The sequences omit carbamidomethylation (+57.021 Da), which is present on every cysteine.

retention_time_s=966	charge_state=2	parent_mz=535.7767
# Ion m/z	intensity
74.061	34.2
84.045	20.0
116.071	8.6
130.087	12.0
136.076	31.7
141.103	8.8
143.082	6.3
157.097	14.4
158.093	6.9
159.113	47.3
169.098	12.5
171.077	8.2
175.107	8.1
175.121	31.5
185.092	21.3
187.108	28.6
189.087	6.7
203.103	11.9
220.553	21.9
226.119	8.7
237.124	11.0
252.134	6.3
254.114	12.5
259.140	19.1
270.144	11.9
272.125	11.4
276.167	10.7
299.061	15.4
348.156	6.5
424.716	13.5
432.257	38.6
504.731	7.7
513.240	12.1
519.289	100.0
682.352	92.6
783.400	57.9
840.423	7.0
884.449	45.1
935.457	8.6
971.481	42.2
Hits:
#1 VSTTYSGVTR (very strong, 99%)
PTMs: none; Elemental formula: C45H75N13O17; Calculated monoisotopic mass: 1069.5404 Da; Precursor error: -1.4 ppm; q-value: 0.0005; Source protein: Keratin, type II cytoskeletal 1 (KRT1, P04264); Organism: Homo sapiens; Observed mass: 1069.539 Da; Peptide ends: one end was not made by the enzyme
Peaks accounted for: y1 at 175.121 | y2 at 276.167 | y4 at 432.257 | y5 at 519.289 | y6 at 682.352 | y7 at 783.400 | y8 at 884.449 | y9 at 971.481 | b2 at 187.108 | y1-NH3 at 158.093 | y2-NH3 at 259.140 | b2-H2O at 169.098 | b3-H2O at 270.144 | a2 at 159.113 | int(GV) at 157.097 | int(ST-H2O) at 171.077 | int(TT-CO) at 175.107 | int(TT-H2O) at 185.092 | int(ST) at 189.087 | int(TT) at 203.103 | imm T at 74.061 | imm Y at 136.076

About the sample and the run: The sample analysed here came from Plasmodium falciparum 3D7. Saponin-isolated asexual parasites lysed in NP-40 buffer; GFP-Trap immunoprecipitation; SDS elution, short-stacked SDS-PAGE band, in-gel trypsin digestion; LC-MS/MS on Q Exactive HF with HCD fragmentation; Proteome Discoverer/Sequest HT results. The digesting enzyme was trypsin. Fragmentation by HCD; spectra measured on Q Exactive HF.